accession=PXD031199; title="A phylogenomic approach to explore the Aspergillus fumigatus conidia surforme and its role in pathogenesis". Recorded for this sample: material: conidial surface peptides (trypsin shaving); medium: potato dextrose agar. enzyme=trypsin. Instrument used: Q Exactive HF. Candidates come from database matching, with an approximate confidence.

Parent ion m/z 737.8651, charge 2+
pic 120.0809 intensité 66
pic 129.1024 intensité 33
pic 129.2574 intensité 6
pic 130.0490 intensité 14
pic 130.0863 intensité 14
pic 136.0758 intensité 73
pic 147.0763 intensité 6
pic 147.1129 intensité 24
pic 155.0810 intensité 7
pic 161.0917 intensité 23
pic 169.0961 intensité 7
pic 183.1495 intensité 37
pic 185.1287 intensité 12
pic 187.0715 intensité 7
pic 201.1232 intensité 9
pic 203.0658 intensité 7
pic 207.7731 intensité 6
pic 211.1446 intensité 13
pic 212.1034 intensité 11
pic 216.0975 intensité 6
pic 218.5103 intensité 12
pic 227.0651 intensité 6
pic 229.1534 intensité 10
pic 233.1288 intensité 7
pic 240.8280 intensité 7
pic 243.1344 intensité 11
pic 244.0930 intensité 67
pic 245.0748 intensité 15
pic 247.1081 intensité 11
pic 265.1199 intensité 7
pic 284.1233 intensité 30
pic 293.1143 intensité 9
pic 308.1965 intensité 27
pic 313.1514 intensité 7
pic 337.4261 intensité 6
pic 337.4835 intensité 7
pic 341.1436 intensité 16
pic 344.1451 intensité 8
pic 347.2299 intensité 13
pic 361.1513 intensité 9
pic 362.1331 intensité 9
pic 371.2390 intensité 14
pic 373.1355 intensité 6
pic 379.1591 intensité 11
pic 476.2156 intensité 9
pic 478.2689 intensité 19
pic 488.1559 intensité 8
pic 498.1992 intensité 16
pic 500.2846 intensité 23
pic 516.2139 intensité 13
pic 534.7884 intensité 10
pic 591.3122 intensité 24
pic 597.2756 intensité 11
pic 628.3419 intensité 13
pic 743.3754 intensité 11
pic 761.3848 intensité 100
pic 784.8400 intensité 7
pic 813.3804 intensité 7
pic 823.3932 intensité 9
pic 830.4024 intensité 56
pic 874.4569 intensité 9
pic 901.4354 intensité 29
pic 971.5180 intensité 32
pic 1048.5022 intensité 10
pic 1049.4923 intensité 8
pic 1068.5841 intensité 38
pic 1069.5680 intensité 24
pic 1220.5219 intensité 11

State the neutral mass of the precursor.
1473.716 Da, obtained as 2 × (m/z − 1.00728).

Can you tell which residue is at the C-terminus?
That is lysine (K).

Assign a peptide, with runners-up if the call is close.
GGEYPPIPADMTVK (confidence 0.99)

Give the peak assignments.
y1-H2O+: 129.1024
y1-NH3+: 130.0863
Y immonium: 136.0758
y1+: 147.1129
a3+: 216.0975
y2-NH3+: 229.1534
b3+: 244.0930
PAD internal: 284.1233
PPI internal: 308.1965
y3+: 347.2299
y4+: 478.2689
PADMT internal: 516.2139
y10++: 534.7884
PPIPAD internal: 591.3122
y7-H2O+: 743.3754
y7+: 761.3848
y8+: 874.4569
y9+: 971.5180
y10+: 1068.5841

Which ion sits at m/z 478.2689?
That peak, m/z 478.2689, is y4+: the last 4 residues (MTVK), charge 1+.

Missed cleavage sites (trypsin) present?
No, none.

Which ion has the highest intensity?
Assignment for m/z 761.3848: y7+, i.e. the last 7 residues (PADMTVK), charge 1+.